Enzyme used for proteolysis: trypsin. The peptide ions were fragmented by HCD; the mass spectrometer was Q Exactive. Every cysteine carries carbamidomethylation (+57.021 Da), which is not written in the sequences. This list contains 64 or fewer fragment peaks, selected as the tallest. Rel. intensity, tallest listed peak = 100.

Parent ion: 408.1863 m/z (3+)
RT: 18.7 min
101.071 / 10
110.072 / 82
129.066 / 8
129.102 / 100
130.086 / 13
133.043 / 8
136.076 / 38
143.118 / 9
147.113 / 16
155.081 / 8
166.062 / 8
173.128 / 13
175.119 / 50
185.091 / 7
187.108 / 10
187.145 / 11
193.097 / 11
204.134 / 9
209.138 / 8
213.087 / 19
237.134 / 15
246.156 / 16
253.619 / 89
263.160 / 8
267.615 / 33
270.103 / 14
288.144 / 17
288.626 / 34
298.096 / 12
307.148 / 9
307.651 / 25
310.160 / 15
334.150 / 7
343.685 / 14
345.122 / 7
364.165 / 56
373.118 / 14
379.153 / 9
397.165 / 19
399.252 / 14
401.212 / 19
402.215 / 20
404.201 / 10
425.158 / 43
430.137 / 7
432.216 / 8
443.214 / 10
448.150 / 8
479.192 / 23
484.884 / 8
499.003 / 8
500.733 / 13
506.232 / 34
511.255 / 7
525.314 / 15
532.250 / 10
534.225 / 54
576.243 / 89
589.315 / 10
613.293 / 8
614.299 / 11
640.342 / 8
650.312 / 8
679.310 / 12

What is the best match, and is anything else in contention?
1. HVCHIPDCGK: 99%

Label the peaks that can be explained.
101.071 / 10 unassigned
110.072 / 82 Imm-H
129.066 / 8 unassigned
129.102 / 100 y1-H2O
130.086 / 13 y1-NH3
133.043 / 8 Imm-C(cam)
136.076 / 38 unassigned
143.118 / 9 unassigned
147.113 / 16 y1
155.081 / 8 unassigned
166.062 / 8 unassigned
173.128 / 13 unassigned
175.119 / 50 unassigned
185.091 / 7 unassigned
187.108 / 10 y2-NH3
187.145 / 11 unassigned
193.097 / 11 unassigned
204.134 / 9 y2
209.138 / 8 a2
213.087 / 19 unassigned
237.134 / 15 b2
246.156 / 16 unassigned
253.619 / 89 unassigned
263.160 / 8 unassigned
267.615 / 33 b4++
270.103 / 14 unassigned
288.144 / 17 unassigned
288.626 / 34 y5++
298.096 / 12 unassigned
307.148 / 9 unassigned
307.651 / 25 unassigned
310.160 / 15 unassigned
334.150 / 7 unassigned
343.685 / 14 unassigned
345.122 / 7 unassigned
364.165 / 56 y3
373.118 / 14 PDC internal
379.153 / 9 b3-H2O
397.165 / 19 b3
399.252 / 14 unassigned
401.212 / 19 unassigned
402.215 / 20 unassigned
404.201 / 10 unassigned
425.158 / 43 unassigned
430.137 / 7 PDCG internal
432.216 / 8 unassigned
443.214 / 10 unassigned
448.150 / 8 unassigned
479.192 / 23 y4
484.884 / 8 unassigned
499.003 / 8 unassigned
500.733 / 13 unassigned
506.232 / 34 a4
511.255 / 7 unassigned
525.314 / 15 unassigned
532.250 / 10 unassigned
534.225 / 54 b4
576.243 / 89 y5
589.315 / 10 unassigned
613.293 / 8 unassigned
614.299 / 11 unassigned
640.342 / 8 unassigned
650.312 / 8 unassigned
679.310 / 12 unassigned

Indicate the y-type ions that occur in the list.
y1, y2, y3, y4 and y5.

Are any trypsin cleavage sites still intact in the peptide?
No, none.

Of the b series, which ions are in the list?
b2, b3 and b4.